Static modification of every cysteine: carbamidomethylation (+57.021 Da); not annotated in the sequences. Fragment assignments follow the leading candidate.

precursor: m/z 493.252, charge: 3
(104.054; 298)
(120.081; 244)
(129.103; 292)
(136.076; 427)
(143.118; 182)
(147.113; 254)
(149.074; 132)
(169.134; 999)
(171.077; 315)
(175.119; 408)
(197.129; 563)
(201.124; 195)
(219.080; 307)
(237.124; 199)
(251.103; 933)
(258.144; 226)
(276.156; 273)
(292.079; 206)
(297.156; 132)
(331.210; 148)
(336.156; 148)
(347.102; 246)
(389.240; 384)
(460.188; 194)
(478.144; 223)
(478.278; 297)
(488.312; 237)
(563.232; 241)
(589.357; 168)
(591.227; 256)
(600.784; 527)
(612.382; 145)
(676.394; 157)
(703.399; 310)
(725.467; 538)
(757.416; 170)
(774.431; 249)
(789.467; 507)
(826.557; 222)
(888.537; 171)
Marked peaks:
147.113 y1
276.156 y2
389.240 y3
488.312 y4
589.357 y5
703.399 y6
774.431 y7
292.079 b2
478.144 b4
591.227 b5
129.103 y1-H2O
258.144 y2-H2O
757.416 y7-NH3
563.232 a5
347.102 internal-CEG
460.188 internal-CEGL
104.054 imm M
Call: MCEGLLANTVIEK
Assignment confidence: firm
Modified residues: only the fixed ones; Formula: C62H108N16O21S2; Calculated monoisotopic mass: 1476.7316 Da; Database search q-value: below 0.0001; Source protein: Phosphoribosylformylglycinamidine synthase subunit PurS (purS, A1B600); Protein positions: 61-73; Precursor neutral mass: 1476.734 Da; Residues whose order the peaks leave open: M1-C2, E3-G4

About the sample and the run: The biological source of the sample is Paracoccus denitrificans PD1222. The sample: strain: PD1222; material: cells; time: mid-exponential phase; extract: SDS lysate, tryptic peptides (SP3). Protease: trypsin. Instrument = Q Exactive.